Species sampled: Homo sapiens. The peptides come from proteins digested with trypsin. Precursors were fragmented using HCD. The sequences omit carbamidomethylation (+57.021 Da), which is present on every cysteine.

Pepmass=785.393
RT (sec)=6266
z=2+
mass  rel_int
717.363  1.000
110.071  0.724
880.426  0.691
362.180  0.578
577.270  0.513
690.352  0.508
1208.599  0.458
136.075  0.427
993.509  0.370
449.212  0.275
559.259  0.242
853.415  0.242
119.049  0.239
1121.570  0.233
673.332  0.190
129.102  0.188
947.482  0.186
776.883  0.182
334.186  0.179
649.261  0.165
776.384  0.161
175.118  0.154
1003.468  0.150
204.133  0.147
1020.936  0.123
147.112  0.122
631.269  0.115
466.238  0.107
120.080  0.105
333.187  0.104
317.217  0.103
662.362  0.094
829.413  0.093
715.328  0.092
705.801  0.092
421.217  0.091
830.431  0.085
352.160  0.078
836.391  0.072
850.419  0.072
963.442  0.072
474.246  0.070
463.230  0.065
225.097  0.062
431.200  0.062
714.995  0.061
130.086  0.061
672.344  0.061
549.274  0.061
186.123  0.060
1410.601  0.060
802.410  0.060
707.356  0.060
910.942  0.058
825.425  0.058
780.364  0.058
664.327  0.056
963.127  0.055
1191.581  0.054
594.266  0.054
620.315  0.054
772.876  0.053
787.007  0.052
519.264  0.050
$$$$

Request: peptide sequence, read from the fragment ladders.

For the precursor at m/z 785.393 in charge state 2+, the neutral mass is 1568.771 Da.

y ions in order from the C-terminus, measured from water plus a proton (19.018):
y1 175.118: +156.100 = R
y3 333.187: +158.069 = possibly A + S, or G + T (order not shown)
y4 519.264: +186.077 = W
y5 620.315: +101.051 = T
y6 717.363: +97.048 = P
y7 880.426: +163.063 = Y
y8 993.509: +113.083 = L/I
y9 1121.570: +128.061 = Q
y10 1208.599: +87.029 = S
Between the last y ion and the whole peptide (MH+): 361.18 = unidentified residues

b-ion series, N-terminus onward, starting at 1.007 (a proton):
b? 362.180: +361.173 = unidentified residues
b? 449.212: +87.032 = S
b? 577.270: +128.058 = Q
b? 690.352: +113.082 = L/I
b? 853.415: +163.063 = Y

The steps fix (361.173 Da)SQLYPTW(158.069 Da)R, where a mass stands for residues that they leave open. L stands for leucine or isoleucine, which have the same mass.

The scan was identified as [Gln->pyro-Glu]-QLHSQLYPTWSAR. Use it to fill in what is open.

361.173 = [Gln->pyro-Glu]-QLH (calculated 361.175)
158.069 = SA (calculated 158.069)
The whole peptide comes to 1568.774 Da, against 1568.771 measured.

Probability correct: 99%
Identified fragments: 175.118 -> y1 +R, 333.187 -> y3 +SA, 519.264 -> y4 +W, 620.315 -> y5 +T, 717.363 -> y6 +P, 880.426 -> y7 +Y, 993.509 -> y8 +L, 1121.570 -> y9 +Q, 1208.599 -> y10 +S, 673.332 -> y11^2 +H, 362.180 -> b3 +[Gln->pyro-Glu]-QLH, 449.212 -> b4 +S, 577.270 -> b5 +Q, 690.352 -> b6 +L, 853.415 -> b7 +Y, 1191.581 -> y10-17, 664.327 -> y11-18^2, 431.200 -> b4-18, 559.259 -> b5-18, 672.344 -> b6-18, 836.391 -> b7-17, 334.186 -> a3, 421.217 -> a4, 549.274 -> a5, 662.362 -> a6, 825.425 -> a7, 776.384 -> p-18^2, 776.883 -> p-17^2, 225.097 -> HS internal, 466.238 -> LHSQ internal, 110.071 -> immonium H, 136.075 -> immonium Y